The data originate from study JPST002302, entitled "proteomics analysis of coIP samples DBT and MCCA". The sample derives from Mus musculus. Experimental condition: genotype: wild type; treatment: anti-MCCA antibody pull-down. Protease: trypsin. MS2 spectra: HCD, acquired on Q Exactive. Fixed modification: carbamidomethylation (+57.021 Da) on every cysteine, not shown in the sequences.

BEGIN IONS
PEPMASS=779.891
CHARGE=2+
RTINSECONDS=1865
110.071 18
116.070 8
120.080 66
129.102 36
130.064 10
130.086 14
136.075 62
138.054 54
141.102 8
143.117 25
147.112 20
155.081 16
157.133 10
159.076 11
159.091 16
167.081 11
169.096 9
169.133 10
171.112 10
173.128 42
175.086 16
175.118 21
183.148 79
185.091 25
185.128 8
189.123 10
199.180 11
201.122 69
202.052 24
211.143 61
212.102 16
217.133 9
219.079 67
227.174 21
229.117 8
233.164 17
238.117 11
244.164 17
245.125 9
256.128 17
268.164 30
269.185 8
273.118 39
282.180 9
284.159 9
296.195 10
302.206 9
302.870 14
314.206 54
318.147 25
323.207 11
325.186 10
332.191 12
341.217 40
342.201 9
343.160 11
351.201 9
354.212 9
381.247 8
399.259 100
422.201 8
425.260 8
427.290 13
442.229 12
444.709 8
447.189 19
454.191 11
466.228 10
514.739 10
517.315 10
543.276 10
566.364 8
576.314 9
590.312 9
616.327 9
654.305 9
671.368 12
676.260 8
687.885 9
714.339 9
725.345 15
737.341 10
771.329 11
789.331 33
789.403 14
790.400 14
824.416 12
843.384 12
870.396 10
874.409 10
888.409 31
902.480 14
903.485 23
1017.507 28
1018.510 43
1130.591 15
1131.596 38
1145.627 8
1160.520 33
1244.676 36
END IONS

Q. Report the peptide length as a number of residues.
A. Length: 16 residues.

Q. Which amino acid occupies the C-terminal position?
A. L/I, that is, leucine or isoleucine.

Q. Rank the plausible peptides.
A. AM(+15.99)VEN(+0.98)GGLVTGNPLGI (95%)

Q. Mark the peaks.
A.
| m/z | ion |
|---|---|
| 399.259 | y4 |
| 219.079 | b2 |
| 1160.520 | b12 |
| 888.409 | b9 |
| 318.147 | b3 |
| 447.189 | b4 |
| 155.081 | b2-CH4SO |
| 725.345 | b8-CH4SO |
| 671.368 | y7 |
| 824.416 | b9-CH4SO |
| 771.329 | b8-H2O |
| 189.123 | y2 |
| 171.112 | y2-H2O |
| 870.396 | b9-H2O |
| 302.206 | y3 |
| 381.247 | y4-H2O |
| 676.260 | b7 |